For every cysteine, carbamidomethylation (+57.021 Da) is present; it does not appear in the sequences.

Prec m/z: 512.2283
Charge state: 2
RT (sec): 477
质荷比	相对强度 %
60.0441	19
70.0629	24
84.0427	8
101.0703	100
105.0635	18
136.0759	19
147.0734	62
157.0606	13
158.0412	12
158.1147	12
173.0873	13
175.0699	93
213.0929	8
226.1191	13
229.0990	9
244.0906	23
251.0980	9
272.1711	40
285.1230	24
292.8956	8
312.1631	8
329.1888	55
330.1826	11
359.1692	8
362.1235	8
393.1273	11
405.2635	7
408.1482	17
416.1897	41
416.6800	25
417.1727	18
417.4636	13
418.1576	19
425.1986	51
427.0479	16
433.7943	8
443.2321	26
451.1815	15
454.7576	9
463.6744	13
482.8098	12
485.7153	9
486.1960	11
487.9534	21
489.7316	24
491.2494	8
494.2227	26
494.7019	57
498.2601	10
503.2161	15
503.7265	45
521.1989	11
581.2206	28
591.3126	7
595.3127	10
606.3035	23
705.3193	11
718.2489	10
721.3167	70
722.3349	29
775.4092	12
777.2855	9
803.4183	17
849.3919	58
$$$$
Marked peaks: imm. Q (101.0703), b2 (175.0699), y6 (721.3167), y7 (849.3919), y3 (329.1888), y7^2+ (425.1986), y7-18^2+ (416.1897), y2 (272.1711), b5 (581.2206), y4 (443.2321), y7-17^2+ (416.6800), imm. P (70.0629), b3-18 (285.1230), QD internal (244.0906), y5 (606.3035), b4 (418.1576), a1 (60.0441), imm. Y (136.0759), prec-18^2+ (503.2161), b2-18 (157.0606), QDYN internal (521.1989), y3-17 (312.1631)
Proposed sequence: SSQDYNGPR (99%)
Modifications: none
Chemical formula: C41H62N14O17
Calculated mass: 1022.4417 Da
Share of listed intensity explained: 55%
Bond coverage: 6 of 8
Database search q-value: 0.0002
Observed mass: 1022.442 Da
Stretches of unproven order: P8-R9

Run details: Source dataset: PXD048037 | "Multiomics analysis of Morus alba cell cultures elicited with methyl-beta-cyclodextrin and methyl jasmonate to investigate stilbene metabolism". The sample originates from Morus alba. The sample: material: suspension culture cells; extract: total protein, phenol extraction, tryptic digest. Proteins were proteolysed with trypsin. Acquisition: CID on 6550 iFunnel Q-TOF LC/MS.